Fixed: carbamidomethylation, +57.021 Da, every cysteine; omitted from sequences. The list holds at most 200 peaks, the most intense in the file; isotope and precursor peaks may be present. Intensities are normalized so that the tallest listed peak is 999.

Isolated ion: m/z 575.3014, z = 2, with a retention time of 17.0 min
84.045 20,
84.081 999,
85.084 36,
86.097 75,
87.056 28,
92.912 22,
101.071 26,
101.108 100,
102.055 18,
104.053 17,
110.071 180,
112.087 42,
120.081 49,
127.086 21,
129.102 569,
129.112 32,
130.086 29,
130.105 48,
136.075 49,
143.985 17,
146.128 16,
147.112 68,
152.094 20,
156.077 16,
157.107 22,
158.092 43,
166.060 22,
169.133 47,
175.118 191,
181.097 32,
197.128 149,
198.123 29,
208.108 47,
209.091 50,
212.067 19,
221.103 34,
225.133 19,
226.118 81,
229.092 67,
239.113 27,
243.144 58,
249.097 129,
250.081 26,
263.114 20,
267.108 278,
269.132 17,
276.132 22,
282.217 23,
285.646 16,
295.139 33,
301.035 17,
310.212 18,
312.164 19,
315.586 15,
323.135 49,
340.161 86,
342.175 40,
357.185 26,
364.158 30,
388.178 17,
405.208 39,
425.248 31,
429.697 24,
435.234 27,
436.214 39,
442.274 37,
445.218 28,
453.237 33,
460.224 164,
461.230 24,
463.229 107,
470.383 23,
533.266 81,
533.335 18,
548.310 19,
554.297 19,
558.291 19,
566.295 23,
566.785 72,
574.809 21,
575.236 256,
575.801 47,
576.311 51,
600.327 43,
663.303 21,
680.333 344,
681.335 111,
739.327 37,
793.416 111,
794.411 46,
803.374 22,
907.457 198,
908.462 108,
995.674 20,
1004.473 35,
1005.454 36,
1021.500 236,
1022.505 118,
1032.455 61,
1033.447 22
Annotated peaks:
84.045,imm(E-H2O)
84.081,imm(K-NH3)
85.084,imm(K-NH3) 13C
86.097,imm(L/I)
87.056,imm(N)
101.071,imm(Q)
101.108,a1
102.055,imm(E)
112.087,imm(R-NH3)
120.081,imm(F)
129.112,imm(R)
157.107,y1-H2O
158.092,y1-NH3
175.118,y1
225.133,b2-H2O
226.118,b2-NH3
243.144,b2
340.161,b3-NH3
342.175,NNI internal
357.185,b3
388.178,y3-NH3
405.208,y3
533.266,y4
566.295,parent-H2O²⁺
566.785,parent-NH3²⁺
663.303,y5-NH3
680.333,y5
681.335,y5 13C
793.416,y6
907.457,y7
908.462,y7 13C
1004.473,y8-NH3
1021.500,y8
1022.505,y8 13C
Peptide: KNNIFQTER
P(correct): 99%
Mods: none; Calculated monoisotopic mass: 1148.5938 Da; Bond coverage: 7 of 8; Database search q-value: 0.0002; Source protein: Cupin type-2 domain-containing protein (NITMOv2_3236, A0A0K2GFA1); Protein's organism: Nitrospira moscoviensis; Neutral mass: 1148.588 Da; Order taken from the database: T7-E8

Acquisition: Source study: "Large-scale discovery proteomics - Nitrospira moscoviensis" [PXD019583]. The sample comes from Nitrospira moscoviensis. Sample details: run type: fraction series; strain: M-1; genome: NZ_CP011801.1; material: cells; medium: NOB mineral salts medium with nitrite; setting: membrane bioreactor, steady state; extract: soluble protein fraction, high pH reversed-phase fractionated; fraction: high pH fraction 3. Proteolytic enzyme: trypsin. The instrument used was Q Exactive.